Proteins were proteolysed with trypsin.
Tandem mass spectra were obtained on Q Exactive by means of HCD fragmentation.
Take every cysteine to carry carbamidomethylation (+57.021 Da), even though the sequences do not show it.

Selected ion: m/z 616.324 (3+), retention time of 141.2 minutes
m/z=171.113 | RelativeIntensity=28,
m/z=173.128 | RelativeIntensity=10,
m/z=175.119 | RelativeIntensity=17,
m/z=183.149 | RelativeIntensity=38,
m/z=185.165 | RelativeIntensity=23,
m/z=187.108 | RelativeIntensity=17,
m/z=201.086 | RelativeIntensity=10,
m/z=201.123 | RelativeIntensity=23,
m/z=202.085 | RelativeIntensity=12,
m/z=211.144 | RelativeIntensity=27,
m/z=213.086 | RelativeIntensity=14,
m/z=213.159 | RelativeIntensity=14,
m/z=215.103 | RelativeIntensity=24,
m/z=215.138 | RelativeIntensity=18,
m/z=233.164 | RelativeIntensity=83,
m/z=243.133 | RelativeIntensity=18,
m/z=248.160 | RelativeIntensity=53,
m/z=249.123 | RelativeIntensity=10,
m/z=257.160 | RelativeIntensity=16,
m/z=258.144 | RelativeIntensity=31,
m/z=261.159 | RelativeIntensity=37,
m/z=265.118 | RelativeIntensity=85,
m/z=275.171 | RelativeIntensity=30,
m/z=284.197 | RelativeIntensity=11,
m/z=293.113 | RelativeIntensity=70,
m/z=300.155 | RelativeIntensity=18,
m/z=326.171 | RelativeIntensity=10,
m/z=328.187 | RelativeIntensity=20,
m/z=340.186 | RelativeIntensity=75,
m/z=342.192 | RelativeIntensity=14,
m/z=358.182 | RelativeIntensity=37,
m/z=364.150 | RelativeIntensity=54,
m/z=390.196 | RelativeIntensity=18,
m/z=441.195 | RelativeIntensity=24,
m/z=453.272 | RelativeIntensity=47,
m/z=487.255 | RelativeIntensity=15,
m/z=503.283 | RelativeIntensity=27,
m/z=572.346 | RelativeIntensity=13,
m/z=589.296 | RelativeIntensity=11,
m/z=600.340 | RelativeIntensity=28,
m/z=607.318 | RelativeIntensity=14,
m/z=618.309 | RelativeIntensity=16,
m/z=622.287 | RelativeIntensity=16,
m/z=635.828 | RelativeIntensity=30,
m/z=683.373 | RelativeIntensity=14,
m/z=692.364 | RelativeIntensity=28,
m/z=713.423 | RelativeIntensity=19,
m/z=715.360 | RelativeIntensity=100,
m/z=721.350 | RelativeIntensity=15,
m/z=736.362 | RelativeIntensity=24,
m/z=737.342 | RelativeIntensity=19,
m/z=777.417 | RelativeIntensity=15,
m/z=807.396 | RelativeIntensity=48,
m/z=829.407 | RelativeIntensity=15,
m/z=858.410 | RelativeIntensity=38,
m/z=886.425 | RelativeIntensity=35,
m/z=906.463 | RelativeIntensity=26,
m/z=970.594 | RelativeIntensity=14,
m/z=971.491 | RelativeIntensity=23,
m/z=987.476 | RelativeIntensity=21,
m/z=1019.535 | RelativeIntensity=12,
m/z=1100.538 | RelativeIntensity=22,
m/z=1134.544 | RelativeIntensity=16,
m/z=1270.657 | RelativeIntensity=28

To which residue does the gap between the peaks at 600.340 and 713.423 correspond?
Gap: 113.083 | Match: leucine or isoleucine (L/I) | Residue mass: 113.084

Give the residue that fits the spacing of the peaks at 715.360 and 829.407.
Gap: 114.047 | Match: asparagine (N) | Residue mass: 114.043

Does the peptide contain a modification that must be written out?
Nope.

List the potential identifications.
IFPLEIFTGNPDLDQK
Posterior probability: 0.99

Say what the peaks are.
275.171: y2; 390.196: y3; 503.283: y4; 618.309: y5; 715.360: y6; 358.182: y6^2+; 829.407: y7; 886.425: y8; 987.476: y9; 1134.544: y10; 261.159: b2; 600.340: b5; 713.423: b6; 257.160: y2-H2O; 258.144: y2-NH3; 233.164: a2; 572.346: a5; 326.171: int(PDL); 340.186: int(PLE); 441.195: int(PDLD); 453.272: int(PLEI); 487.255: int(FPLE)
Probably co-isolated: YEAVIGLEIHVQMDTK [z=3] - 248.160: y2; 293.113: b2; 364.150: b3; 622.287: y5; 721.350: y6; 858.410: y7; 971.491: y8; 1100.538: y9